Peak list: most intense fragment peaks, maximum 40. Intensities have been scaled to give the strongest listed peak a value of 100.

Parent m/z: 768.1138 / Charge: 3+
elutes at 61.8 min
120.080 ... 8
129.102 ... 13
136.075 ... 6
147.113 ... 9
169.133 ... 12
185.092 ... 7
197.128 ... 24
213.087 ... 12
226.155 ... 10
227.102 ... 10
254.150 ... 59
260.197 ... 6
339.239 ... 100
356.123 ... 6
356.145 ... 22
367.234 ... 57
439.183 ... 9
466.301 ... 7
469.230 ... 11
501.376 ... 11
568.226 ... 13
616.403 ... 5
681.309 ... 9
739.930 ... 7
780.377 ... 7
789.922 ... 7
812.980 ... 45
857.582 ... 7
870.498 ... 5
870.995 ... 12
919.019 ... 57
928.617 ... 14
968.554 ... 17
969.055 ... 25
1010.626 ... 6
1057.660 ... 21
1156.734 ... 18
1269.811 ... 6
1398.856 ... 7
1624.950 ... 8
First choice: [Delta:H(2)C(2)]-LGGIVPDPEEIVEALKDKLIK
Posterior probability: 90%
Theoretical neutral mass: 2301.3195 Da
Precursor mass error: +0.0 ppm
Bond coverage: 16 of 20
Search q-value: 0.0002
Observed mass: 2301.320 Da
Order not shown by the fragments: L1-G2, P8-E9, L15-K16, K18-L19
Ion assignments: a4 339.239; b3 254.150; b4 367.234; y16^2 919.019; y14^2 812.980; y17^2 M+1 969.055; b2 197.128; int(PEE) 356.145; y9 1057.660; y10 1156.734; y17^2 968.554; y8 928.617; y1-18 129.102; int(PDPEE) 568.226; int(PD) 213.087; a2 169.133; int(PEEI) 469.230; y4 501.376; int(PE) 227.102; a3 226.155; int(PDPEEI) 681.309; y1 147.113; int(PDPE) 439.183; y14 1624.950; y12 1398.856; b5 466.301; int(PD-28) 185.092; y7 857.582; y11 1269.811; y2 260.197; y5 616.403; y15^2 870.498

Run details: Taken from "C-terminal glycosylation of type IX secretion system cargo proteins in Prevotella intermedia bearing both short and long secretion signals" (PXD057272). The sample was prepared from Prevotella intermedia ATCC 25611 = DSM 20706. Sample conditions: strain: ATCC 25611; medium: brain-heart infusion and tryptic soy broth with hemin, vitamin K and cysteine; time: 24 h growth. Digestion was done with trypsin. The spectra were recorded on Orbitrap Fusion Lumos.